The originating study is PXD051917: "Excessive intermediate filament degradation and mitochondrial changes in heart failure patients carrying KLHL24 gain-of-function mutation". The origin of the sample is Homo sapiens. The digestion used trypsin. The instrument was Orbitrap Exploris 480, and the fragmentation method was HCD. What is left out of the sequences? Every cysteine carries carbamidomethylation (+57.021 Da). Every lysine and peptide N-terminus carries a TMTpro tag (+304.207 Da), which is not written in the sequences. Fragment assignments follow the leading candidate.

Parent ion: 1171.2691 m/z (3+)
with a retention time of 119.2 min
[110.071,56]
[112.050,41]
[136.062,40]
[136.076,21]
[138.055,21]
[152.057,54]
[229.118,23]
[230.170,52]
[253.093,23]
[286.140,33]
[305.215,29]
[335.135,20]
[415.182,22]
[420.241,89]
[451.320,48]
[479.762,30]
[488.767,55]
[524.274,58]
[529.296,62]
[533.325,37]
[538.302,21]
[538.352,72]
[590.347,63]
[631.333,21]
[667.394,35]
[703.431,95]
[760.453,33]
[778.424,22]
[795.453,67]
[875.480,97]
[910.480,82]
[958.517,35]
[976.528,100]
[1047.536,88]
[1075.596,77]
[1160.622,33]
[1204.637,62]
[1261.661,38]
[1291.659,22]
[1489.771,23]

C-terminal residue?
Lysine (K).

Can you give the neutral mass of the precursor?
3510.785 Da = 3 × (m/z − 1.00728).

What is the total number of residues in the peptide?
Residues: 27.

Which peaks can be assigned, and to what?
451.320 -> y1 +K | 538.352 -> y2 +S | 667.394 -> y3 +E | 795.453 -> y4 +Q | 910.480 -> y5 +D | 1047.536 -> y6 +H | 524.274 -> y6++ | 1160.622 -> y7 +I | 1291.659 -> y8 +M | 420.241 -> b1 +D | 533.325 -> b2 +L | 590.347 -> b3 +G | 703.431 -> b4 +L | 760.453 -> b5 +G | 875.480 -> b6 +D | 976.528 -> b7 +T | 1075.596 -> b8 +V | 1204.637 -> b9 +E | 1261.661 -> b10 +G | 1489.771 -> b12 +LD | 778.424 -> y4-NH3 | 958.517 -> b7-H2O | 229.118 -> internal VE | 253.093 -> internal HD | 286.140 -> internal LGD | 335.135 -> internal NGY | 415.182 -> internal EGLD | 110.071 -> Imm-H | 136.076 -> Imm-Y | 305.215 -> whole tag

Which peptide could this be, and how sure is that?
DLGLGDTVEGLDAQVVNGYMIHDQESK (very strong)

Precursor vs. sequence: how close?
Error +1.6 ppm vs. calculated m/z 1171.2672.

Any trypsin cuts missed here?
None present.

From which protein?
Squalene monooxygenase (SQLE, Q14534), residues 177 to 203.